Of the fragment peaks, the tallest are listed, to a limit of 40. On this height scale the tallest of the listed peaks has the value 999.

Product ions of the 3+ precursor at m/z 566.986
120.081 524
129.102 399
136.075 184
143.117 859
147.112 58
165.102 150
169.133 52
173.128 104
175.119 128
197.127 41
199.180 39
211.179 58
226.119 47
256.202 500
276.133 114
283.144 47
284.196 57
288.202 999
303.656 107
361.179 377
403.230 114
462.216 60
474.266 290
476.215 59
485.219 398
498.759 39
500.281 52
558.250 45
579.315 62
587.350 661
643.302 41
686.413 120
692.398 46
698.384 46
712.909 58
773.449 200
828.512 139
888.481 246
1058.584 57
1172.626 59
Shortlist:
1. (cam)-LIDKNGIDSVLADLR: 0.70
2. other: 0.30
Interpreted peaks:
ion	m/z
a1	143.12
y1	175.12
a2	256.20
b2	284.20
y2	288.20
y3	403.23
y4	474.27
y5	587.35
y6	686.41
b6	698.38
y7	773.45
y8	888.48
y10	1058.58
y11	1172.63

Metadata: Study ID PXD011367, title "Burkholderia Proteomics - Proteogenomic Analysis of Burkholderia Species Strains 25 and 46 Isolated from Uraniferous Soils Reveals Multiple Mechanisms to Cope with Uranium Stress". In terms of species, the sample is from Burkholderia sp. H5.7(2011). Conditions of this sample: strain: SRS-46; genome: SAMN08567954; material: cells; treatment: uranyl nitrate; dose: 1000 µM uranium; time: 1 day; medium: 4 M medium with 0.04% yeast extract. The digest was prepared with trypsin. The data come from Q Exactive.